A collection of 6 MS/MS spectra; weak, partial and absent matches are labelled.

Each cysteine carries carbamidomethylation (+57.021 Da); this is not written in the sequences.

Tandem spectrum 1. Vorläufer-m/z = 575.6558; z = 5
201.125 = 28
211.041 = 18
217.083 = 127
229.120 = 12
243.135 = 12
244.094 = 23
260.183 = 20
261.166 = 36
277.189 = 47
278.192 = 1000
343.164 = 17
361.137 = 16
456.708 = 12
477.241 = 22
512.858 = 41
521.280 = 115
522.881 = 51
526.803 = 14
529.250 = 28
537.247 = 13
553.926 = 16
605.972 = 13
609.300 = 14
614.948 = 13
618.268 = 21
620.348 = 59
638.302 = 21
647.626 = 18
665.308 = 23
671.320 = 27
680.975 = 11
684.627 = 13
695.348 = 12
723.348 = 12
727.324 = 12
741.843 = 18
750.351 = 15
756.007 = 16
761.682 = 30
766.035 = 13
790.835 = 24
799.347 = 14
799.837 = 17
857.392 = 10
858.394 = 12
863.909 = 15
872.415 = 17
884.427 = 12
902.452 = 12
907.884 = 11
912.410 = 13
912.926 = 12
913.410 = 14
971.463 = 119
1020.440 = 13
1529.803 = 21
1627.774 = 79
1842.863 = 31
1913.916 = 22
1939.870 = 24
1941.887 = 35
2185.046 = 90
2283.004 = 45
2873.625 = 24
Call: SESGT[Phospho]DLR[Label:13C(6)]EHS[Phospho]PSESEK[Label:2H(4)]EVVGADPR[Label:13C(6)] (0.25); or SESGTDLR[Label:13C(6)]EHS[Phospho]PS[Phospho]ESEK[Label:2H(4)]EVVGADPR[Label:13C(6)] (0.25); or SESGTDLR[Label:13C(6)]EHS[Phospho]PSES[Phospho]EK[Label:2H(4)]EVVGADPR[Label:13C(6)] (0.20)
Assigned peaks for the leading candidate:
201.125 = 28 = int(DL-CO)
211.041 = 18 = ?
217.083 = 127 = b2
229.120 = 12 = int(DL)
243.135 = 12 = ?
244.094 = 23 = int(GAD)
260.183 = 20 = y2-H2O
261.166 = 36 = y2-NH3
277.189 = 47 = ?
278.192 = 1000 = y2
343.164 = 17 = int(VGAD)
361.137 = 16 = b4
456.708 = 12 = ?
477.241 = 22 = ?
512.858 = 41 = ?
521.280 = 115 = y5
522.881 = 51 = ?
526.803 = 14 = ?
529.250 = 28 = ?
537.247 = 13 = ?
553.926 = 16 = ?
605.972 = 13 = ?
609.300 = 14 = ?
614.948 = 13 = ?
618.268 = 21 = ?
620.348 = 59 = y6
638.302 = 21 = ?
647.626 = 18 = ?
665.308 = 23 = ?
671.320 = 27 = ?
680.975 = 11 = ?
684.627 = 13 = ?
695.348 = 12 = ?
723.348 = 12 = ?
727.324 = 12 = ?
741.843 = 18 = ?
750.351 = 15 = ?
756.007 = 16 = ?
761.682 = 30 = ?
766.035 = 13 = ?
790.835 = 24 = ?
799.347 = 14 = ?
799.837 = 17 = ?
857.392 = 10 = ?
858.394 = 12 = ?
863.909 = 15 = ?
872.415 = 17 = ?
884.427 = 12 = ?
902.452 = 12 = ?
907.884 = 11 = ?
912.410 = 13 = ?
912.926 = 12 = ?
913.410 = 14 = ?
971.463 = 119 = ?
1020.440 = 13 = ?
1529.803 = 21 = ?
1627.774 = 79 = ?
1842.863 = 31 = ?
1913.916 = 22 = ?
1939.870 = 24 = ?
1941.887 = 35 = ?
2185.046 = 90 = ?
2283.004 = 45 = ?
2873.625 = 24 = ?

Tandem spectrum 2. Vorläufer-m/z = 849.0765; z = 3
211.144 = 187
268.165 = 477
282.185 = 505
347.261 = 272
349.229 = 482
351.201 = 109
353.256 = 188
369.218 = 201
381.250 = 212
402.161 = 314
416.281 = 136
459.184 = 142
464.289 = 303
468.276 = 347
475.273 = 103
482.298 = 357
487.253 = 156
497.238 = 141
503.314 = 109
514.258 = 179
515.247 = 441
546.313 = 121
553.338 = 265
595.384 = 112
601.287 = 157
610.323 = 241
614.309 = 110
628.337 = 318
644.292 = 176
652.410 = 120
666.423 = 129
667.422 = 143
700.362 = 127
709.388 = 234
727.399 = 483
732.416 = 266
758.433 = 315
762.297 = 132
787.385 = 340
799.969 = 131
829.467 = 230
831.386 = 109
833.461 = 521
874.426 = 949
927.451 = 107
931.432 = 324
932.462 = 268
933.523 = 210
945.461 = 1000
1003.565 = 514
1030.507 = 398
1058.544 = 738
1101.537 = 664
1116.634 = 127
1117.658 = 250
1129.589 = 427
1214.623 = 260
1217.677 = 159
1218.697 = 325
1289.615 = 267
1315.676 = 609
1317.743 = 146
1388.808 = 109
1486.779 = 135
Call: TDQGILVTNQDACALASSVSS[Phospho]PVK[Label:2H(4)] (0.99)
Assigned peaks:
211.144 = 187 = ?
268.165 = 477 = ?
282.185 = 505 = ?
347.261 = 272 = y3
349.229 = 482 = ?
351.201 = 109 = ?
353.256 = 188 = ?
369.218 = 201 = ?
381.250 = 212 = ?
402.161 = 314 = b4
416.281 = 136 = y4-H3PO4
459.184 = 142 = int(TNQD)
464.289 = 303 = ?
468.276 = 347 = ?
475.273 = 103 = ?
482.298 = 357 = ?
487.253 = 156 = a5
497.238 = 141 = b5-H2O
503.314 = 109 = y5-H3PO4
514.258 = 179 = y4
515.247 = 441 = b5
546.313 = 121 = ?
553.338 = 265 = ?
595.384 = 112 = ?
601.287 = 157 = y5
610.323 = 241 = b6-H2O
614.309 = 110 = ?
628.337 = 318 = b6
644.292 = 176 = ?
652.410 = 120 = ?
666.423 = 129 = ?
667.422 = 143 = ?
700.362 = 127 = y6
709.388 = 234 = b7-H2O
727.399 = 483 = b7
732.416 = 266 = ?
758.433 = 315 = ?
762.297 = 132 = ?
787.385 = 340 = y7
799.969 = 131 = ?
829.467 = 230 = ?
831.386 = 109 = ?
833.461 = 521 = ?
874.426 = 949 = y8
927.451 = 107 = y9-H2O
931.432 = 324 = ?
932.462 = 268 = ?
933.523 = 210 = ?
945.461 = 1000 = y9
1003.565 = 514 = ?
1030.507 = 398 = ?
1058.544 = 738 = y10
1101.537 = 664 = ?
1116.634 = 127 = ?
1117.658 = 250 = ?
1129.589 = 427 = y11
1214.623 = 260 = ?
1217.677 = 159 = ?
1218.697 = 325 = ?
1289.615 = 267 = y12
1315.676 = 609 = ?
1317.743 = 146 = ?
1388.808 = 109 = ?
1486.779 = 135 = ?

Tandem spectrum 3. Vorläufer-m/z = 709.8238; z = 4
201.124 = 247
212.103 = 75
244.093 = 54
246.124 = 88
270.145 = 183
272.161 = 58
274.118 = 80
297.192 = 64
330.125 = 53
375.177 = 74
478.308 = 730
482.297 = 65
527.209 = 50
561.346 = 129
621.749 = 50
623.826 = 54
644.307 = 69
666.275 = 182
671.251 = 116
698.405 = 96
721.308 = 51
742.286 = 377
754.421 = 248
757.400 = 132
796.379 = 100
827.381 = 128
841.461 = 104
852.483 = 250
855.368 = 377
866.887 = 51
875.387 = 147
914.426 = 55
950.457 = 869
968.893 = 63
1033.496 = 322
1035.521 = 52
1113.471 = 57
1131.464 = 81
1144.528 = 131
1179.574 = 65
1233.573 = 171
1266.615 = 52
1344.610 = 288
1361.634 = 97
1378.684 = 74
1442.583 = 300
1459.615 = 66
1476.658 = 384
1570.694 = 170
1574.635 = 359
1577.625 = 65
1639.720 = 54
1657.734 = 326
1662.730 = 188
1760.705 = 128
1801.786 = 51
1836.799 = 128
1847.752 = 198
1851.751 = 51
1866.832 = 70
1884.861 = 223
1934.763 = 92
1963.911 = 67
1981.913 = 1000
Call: R[Label:13C(6)]S[Phospho]PDEALPGGLSGCSSGSGHSPYALER[Label:13C(6)] (0.90)
Assigned peaks:
201.124 = 247 = ?
212.103 = 75 = int(PGG)
244.093 = 54 = ?
246.124 = 88 = ?
270.145 = 183 = ?
272.161 = 58 = ?
274.118 = 80 = ?
297.192 = 64 = ?
330.125 = 53 = b2
375.177 = 74 = ?
478.308 = 730 = ?
482.297 = 65 = ?
527.209 = 50 = ?
561.346 = 129 = ?
621.749 = 50 = ?
623.826 = 54 = ?
644.307 = 69 = b6-H3PO4
666.275 = 182 = ?
671.251 = 116 = b5
698.405 = 96 = ?
721.308 = 51 = ?
742.286 = 377 = b6
754.421 = 248 = y6
757.400 = 132 = b7-H3PO4
796.379 = 100 = ?
827.381 = 128 = a7
841.461 = 104 = y7
852.483 = 250 = ?
855.368 = 377 = b7
866.887 = 51 = ?
875.387 = 147 = ?
914.426 = 55 = y18++
950.457 = 869 = ?
968.893 = 63 = ?
1033.496 = 322 = ?
1035.521 = 52 = y9
1113.471 = 57 = ?
1131.464 = 81 = ?
1144.528 = 131 = ?
1179.574 = 65 = y11
1233.573 = 171 = ?
1266.615 = 52 = y12
1344.610 = 288 = ?
1361.634 = 97 = ?
1378.684 = 74 = ?
1442.583 = 300 = ?
1459.615 = 66 = ?
1476.658 = 384 = ?
1570.694 = 170 = b15
1574.635 = 359 = ?
1577.625 = 65 = ?
1639.720 = 54 = ?
1657.734 = 326 = y16
1662.730 = 188 = ?
1760.705 = 128 = ?
1801.786 = 51 = ?
1836.799 = 128 = ?
1847.752 = 198 = ?
1851.751 = 51 = ?
1866.832 = 70 = y19-H2O
1884.861 = 223 = y19
1934.763 = 92 = ?
1963.911 = 67 = y20-H2O
1981.913 = 1000 = y20

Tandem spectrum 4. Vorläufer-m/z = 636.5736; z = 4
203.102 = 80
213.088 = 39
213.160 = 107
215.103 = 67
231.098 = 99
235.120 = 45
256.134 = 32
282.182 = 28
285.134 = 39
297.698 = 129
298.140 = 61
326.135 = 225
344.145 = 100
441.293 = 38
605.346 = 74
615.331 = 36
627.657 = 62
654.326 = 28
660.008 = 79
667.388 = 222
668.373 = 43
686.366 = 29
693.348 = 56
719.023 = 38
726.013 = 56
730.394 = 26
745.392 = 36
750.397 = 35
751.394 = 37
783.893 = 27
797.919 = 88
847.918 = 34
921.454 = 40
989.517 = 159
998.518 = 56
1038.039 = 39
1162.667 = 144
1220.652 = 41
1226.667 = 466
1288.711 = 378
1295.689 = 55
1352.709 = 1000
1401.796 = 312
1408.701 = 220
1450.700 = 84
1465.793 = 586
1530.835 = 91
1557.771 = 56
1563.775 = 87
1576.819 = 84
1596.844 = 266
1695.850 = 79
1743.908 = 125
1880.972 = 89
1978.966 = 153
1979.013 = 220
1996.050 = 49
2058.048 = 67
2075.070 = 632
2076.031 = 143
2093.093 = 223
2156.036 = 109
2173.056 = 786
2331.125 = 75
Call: VLSAPPHFHFGQTNR[Label:13C(6)]T[Phospho]PEFLR[Label:13C(6)] (0.80); or VLSAPPHFHFGQT[Phospho]NR[Label:13C(6)]TPEFLR[Label:13C(6)] (0.15)
Assigned peaks for the leading candidate:
203.102 = 80 = ?
213.088 = 39 = ?
213.160 = 107 = b2
215.103 = 67 = ?
231.098 = 99 = ?
235.120 = 45 = ?
256.134 = 32 = ?
282.182 = 28 = b3-H2O
285.134 = 39 = ?
297.698 = 129 = ?
298.140 = 61 = ?
326.135 = 225 = ?
344.145 = 100 = ?
441.293 = 38 = y3
605.346 = 74 = ?
615.331 = 36 = ?
627.657 = 62 = ?
654.326 = 28 = ?
660.008 = 79 = ?
667.388 = 222 = y5
668.373 = 43 = ?
686.366 = 29 = ?
693.348 = 56 = ?
719.023 = 38 = ?
726.013 = 56 = ?
730.394 = 26 = y12-H3PO4++
745.392 = 36 = ?
750.397 = 35 = ?
751.394 = 37 = ?
783.893 = 27 = ?
797.919 = 88 = ?
847.918 = 34 = y13++
921.454 = 40 = y14++
989.517 = 159 = y16-H3PO4++
998.518 = 56 = ?
1038.039 = 39 = y17-H3PO4++
1162.667 = 144 = ?
1220.652 = 41 = ?
1226.667 = 466 = ?
1288.711 = 378 = ?
1295.689 = 55 = ?
1352.709 = 1000 = ?
1401.796 = 312 = ?
1408.701 = 220 = ?
1450.700 = 84 = ?
1465.793 = 586 = ?
1530.835 = 91 = ?
1557.771 = 56 = y12
1563.775 = 87 = ?
1576.819 = 84 = ?
1596.844 = 266 = y13-H3PO4
1695.850 = 79 = ?
1743.908 = 125 = y14-H3PO4
1880.972 = 89 = y15-H3PO4
1978.966 = 153 = y15
1979.013 = 220 = ?
1996.050 = 49 = ?
2058.048 = 67 = ?
2075.070 = 632 = y17-H3PO4
2076.031 = 143 = y16
2093.093 = 223 = ?
2156.036 = 109 = y17-NH3
2173.056 = 786 = y17
2331.125 = 75 = y19

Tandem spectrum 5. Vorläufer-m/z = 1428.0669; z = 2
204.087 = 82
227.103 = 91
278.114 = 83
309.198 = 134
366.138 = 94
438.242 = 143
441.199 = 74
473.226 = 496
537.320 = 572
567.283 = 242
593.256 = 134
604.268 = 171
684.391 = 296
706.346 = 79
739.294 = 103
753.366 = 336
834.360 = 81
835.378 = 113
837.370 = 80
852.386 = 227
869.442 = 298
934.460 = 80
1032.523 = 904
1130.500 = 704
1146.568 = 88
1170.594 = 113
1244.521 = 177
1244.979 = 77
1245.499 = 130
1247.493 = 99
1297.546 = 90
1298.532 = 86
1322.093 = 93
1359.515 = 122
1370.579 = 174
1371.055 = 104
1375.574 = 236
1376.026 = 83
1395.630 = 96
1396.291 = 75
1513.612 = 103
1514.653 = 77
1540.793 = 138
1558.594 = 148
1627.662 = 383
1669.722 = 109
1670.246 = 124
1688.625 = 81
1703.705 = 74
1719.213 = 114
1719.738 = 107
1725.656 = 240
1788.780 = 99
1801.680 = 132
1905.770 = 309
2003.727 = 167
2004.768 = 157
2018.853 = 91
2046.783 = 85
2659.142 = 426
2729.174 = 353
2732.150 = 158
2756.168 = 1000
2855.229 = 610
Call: TEDVM[Oxidation]FISDNES[Phospho]FNPS[Phospho]LWEEQR[Label:13C(6)] (0.90)
Assigned peaks:
204.087 = 82 = ?
227.103 = 91 = ?
278.114 = 83 = ?
309.198 = 134 = y2
366.138 = 94 = ?
438.242 = 143 = y3
441.199 = 74 = ?
473.226 = 496 = ?
537.320 = 572 = ?
567.283 = 242 = y4
593.256 = 134 = ?
604.268 = 171 = ?
684.391 = 296 = ?
706.346 = 79 = ?
739.294 = 103 = b6
753.366 = 336 = y5
834.360 = 81 = b7-H2O
835.378 = 113 = ?
837.370 = 80 = ?
852.386 = 227 = b7
869.442 = 298 = ?
934.460 = 80 = ?
1032.523 = 904 = y8-H3PO4
1130.500 = 704 = y8
1146.568 = 88 = y9-H3PO4
1170.594 = 113 = ?
1244.521 = 177 = y9
1244.979 = 77 = ?
1245.499 = 130 = ?
1247.493 = 99 = ?
1297.546 = 90 = b11
1298.532 = 86 = ?
1322.093 = 93 = ?
1359.515 = 122 = ?
1370.579 = 174 = ?
1371.055 = 104 = ?
1375.574 = 236 = ?
1376.026 = 83 = ?
1395.630 = 96 = ?
1396.291 = 75 = ?
1513.612 = 103 = b13-H3PO4
1514.653 = 77 = ?
1540.793 = 138 = ?
1558.594 = 148 = y11
1627.662 = 383 = b14-H3PO4
1669.722 = 109 = ?
1670.246 = 124 = ?
1688.625 = 81 = ?
1703.705 = 74 = y13-H3PO4
1719.213 = 114 = ?
1719.738 = 107 = ?
1725.656 = 240 = b14
1788.780 = 99 = ?
1801.680 = 132 = y13
1905.770 = 309 = y15-H3PO4
2003.727 = 167 = y15
2004.768 = 157 = b17-H3PO4
2018.853 = 91 = y16-H3PO4
2046.783 = 85 = ?
2659.142 = 426 = ?
2729.174 = 353 = ?
2732.150 = 158 = ?
2756.168 = 1000 = ?
2855.229 = 610 = ?

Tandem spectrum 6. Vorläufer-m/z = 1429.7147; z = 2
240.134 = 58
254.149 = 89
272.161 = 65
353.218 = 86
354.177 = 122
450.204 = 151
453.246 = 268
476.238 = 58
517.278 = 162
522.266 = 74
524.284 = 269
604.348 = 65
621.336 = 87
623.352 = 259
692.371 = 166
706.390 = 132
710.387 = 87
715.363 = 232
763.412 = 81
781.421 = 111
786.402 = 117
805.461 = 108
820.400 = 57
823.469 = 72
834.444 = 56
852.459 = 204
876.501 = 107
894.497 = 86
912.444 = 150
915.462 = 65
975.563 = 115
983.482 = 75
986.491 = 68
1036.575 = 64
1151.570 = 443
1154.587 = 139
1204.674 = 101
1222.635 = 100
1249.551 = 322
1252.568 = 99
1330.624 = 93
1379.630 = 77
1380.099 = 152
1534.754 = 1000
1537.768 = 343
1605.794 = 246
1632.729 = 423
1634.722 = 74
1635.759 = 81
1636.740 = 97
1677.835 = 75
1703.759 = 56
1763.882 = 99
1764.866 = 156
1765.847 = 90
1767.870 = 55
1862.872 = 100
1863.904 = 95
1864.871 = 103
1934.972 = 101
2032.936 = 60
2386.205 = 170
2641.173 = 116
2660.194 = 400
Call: LASVPAGGAVAVSAAPGSAAPAAGS[Phospho]APAAAEEK[Label:2H(4)] (0.55)
Assigned peaks:
240.134 = 58 = ?
254.149 = 89 = b3-H2O
272.161 = 65 = b3
353.218 = 86 = b4-H2O
354.177 = 122 = ?
450.204 = 151 = ?
453.246 = 268 = ?
476.238 = 58 = ?
517.278 = 162 = ?
522.266 = 74 = ?
524.284 = 269 = ?
604.348 = 65 = ?
621.336 = 87 = ?
623.352 = 259 = ?
692.371 = 166 = ?
706.390 = 132 = b9-H2O
710.387 = 87 = ?
715.363 = 232 = ?
763.412 = 81 = ?
781.421 = 111 = ?
786.402 = 117 = ?
805.461 = 108 = b10-H2O
820.400 = 57 = ?
823.469 = 72 = b10
834.444 = 56 = ?
852.459 = 204 = ?
876.501 = 107 = b11-H2O
894.497 = 86 = b11
912.444 = 150 = ?
915.462 = 65 = ?
975.563 = 115 = b12-H2O
983.482 = 75 = ?
986.491 = 68 = ?
1036.575 = 64 = ?
1151.570 = 443 = y27-H2O++
1154.587 = 139 = ?
1204.674 = 101 = b15-H2O
1222.635 = 100 = ?
1249.551 = 322 = ?
1252.568 = 99 = ?
1330.624 = 93 = ?
1379.630 = 77 = ?
1380.099 = 152 = ?
1534.754 = 1000 = ?
1537.768 = 343 = ?
1605.794 = 246 = ?
1632.729 = 423 = ?
1634.722 = 74 = ?
1635.759 = 81 = ?
1636.740 = 97 = y18
1677.835 = 75 = ?
1703.759 = 56 = ?
1763.882 = 99 = ?
1764.866 = 156 = ?
1765.847 = 90 = ?
1767.870 = 55 = y21-H3PO4
1862.872 = 100 = ?
1863.904 = 95 = ?
1864.871 = 103 = ?
1934.972 = 101 = ?
2032.936 = 60 = ?
2386.205 = 170 = ?
2641.173 = 116 = ?
2660.194 = 400 = ?

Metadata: Origin (species): Homo sapiens. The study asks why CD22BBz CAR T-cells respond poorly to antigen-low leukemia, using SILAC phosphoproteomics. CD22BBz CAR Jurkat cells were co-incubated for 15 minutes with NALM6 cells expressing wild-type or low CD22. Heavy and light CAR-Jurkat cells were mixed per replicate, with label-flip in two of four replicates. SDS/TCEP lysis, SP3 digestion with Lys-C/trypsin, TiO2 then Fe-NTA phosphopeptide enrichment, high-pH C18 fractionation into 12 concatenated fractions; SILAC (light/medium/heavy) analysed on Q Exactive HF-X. Proteins were proteolysed with trypsin. The measurements were made on Q Exactive HF-X. These are deconvoluted peaks, so an ion of higher charge, the precursor included, can appear at its 1+ m/z.